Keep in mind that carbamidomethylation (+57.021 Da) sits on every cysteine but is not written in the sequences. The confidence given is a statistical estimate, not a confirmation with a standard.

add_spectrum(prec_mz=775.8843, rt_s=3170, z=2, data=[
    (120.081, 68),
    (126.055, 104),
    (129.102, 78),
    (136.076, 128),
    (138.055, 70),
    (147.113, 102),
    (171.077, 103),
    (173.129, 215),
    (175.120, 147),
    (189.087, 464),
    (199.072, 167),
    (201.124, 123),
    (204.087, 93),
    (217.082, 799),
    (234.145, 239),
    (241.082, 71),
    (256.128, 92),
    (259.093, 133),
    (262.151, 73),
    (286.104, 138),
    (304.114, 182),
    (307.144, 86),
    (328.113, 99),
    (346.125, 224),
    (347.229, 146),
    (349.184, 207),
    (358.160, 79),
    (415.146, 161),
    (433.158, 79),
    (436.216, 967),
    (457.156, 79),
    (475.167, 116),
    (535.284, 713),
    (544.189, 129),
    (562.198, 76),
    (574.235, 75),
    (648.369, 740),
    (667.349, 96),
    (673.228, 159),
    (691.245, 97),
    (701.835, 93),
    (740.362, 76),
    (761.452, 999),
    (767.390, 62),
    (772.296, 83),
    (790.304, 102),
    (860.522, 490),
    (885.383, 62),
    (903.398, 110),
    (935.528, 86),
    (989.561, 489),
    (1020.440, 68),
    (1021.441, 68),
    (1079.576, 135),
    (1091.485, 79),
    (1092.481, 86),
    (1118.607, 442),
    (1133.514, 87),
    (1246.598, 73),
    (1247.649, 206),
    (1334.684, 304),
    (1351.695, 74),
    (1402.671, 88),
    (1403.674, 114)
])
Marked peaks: 175.12 [y1] | 189.09 [a2] | 199.07 [b2-H2O] | 217.08 [b2] | 241.08 [EE-H2O internal] | 259.09 [EE internal] | 262.15 [y2] | 286.10 [b3-H2O] | 304.11 [b3] | 328.11 [ESE-H2O internal] | 346.13 [ESE internal] | 349.18 [y3] | 358.16 [EEV internal] | 415.15 [b4-H2O] | 433.16 [b4] | 436.22 [y4] | 475.17 [ESEE internal] | 535.28 [y5] | 544.19 [b5-H2O] | 562.20 [b5] | 648.37 [y6] | 673.23 [b6-H2O] | 691.25 [b6] | 761.45 [y7] | 772.30 [b7-H2O] | 790.30 [b7] | 860.52 [y8] | 885.38 [b8-H2O] | 903.40 [b8] | 989.56 [y9] | 1118.61 [y10] | 1247.65 [y11] | 1334.68 [y12]
Peptide: SESEEEVLLVSSSR
Confidence: 99%
Mods: none | Molecular formula: C63H107N17O28 | Precursor error: +4.4 ppm | Bonds covered: 12 of 13 | Organism: Mus musculus | Stretches of unproven order: S1-E2

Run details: Source organism: Mus musculus. Conditions of this sample: material: brain tryptic digest; dose: 100 ng peptide injected. The protease here was trypsin. The fragmentation method was HCD, and the measurements were made on Q Exactive.